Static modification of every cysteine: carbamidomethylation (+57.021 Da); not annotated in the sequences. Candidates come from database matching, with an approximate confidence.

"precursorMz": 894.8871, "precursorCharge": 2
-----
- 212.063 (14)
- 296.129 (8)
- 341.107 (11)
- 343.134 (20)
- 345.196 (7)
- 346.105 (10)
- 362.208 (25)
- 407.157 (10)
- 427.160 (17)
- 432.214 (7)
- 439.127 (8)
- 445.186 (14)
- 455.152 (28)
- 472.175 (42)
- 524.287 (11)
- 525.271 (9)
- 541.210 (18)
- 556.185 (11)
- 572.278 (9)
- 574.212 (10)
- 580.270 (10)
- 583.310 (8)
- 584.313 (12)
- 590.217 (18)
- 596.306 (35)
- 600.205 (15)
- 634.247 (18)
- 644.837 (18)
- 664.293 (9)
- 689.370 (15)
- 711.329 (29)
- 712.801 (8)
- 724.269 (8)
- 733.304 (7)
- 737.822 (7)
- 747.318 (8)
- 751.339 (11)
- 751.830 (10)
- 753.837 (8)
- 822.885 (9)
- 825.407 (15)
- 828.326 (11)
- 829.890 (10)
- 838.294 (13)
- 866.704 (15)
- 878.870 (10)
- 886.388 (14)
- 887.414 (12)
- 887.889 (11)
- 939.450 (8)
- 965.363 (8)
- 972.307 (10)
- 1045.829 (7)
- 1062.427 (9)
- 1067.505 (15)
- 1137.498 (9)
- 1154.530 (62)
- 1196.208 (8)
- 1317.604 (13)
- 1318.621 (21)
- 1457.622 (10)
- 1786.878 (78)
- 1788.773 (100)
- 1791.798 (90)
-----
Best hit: NNNEYSQDLDAYNTK
Conf.: 99%
Mods: none | Formula: C74H109N21O31 | Share of listed intensity explained: 40% | Protein's organism: Homo sapiens | Measured neutral mass: 1787.760 Da | Order not shown by the fragments: N13-K15
Matched peaks: 212.06 (b2-17); 343.13 (b3); 362.21 (y3); 407.16 (internal-NEY); 455.15 (b4-17); 472.18 (b4); 525.27 (y4); 596.31 (y5); 711.33 (y6); 886.39 (precursor-17^2+); 939.45 (y8); 965.36 (b8); 1067.51 (y9); 1137.50 (y10-17); 1154.53 (y10); 1317.60 (y11); 1788.77 (precursor)

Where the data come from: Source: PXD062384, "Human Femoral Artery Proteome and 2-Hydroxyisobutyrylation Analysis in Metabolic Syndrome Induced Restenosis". The sample originates from Homo sapiens. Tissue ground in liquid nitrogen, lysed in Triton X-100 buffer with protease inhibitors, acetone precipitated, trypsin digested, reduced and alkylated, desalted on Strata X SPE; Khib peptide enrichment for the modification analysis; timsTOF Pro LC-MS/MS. The proteins underwent trypsin digestion. The instrument in this experiment was timsTOF Pro. Processing: isotope clusters collapsed and converted to charge 1; other peaks left as measured.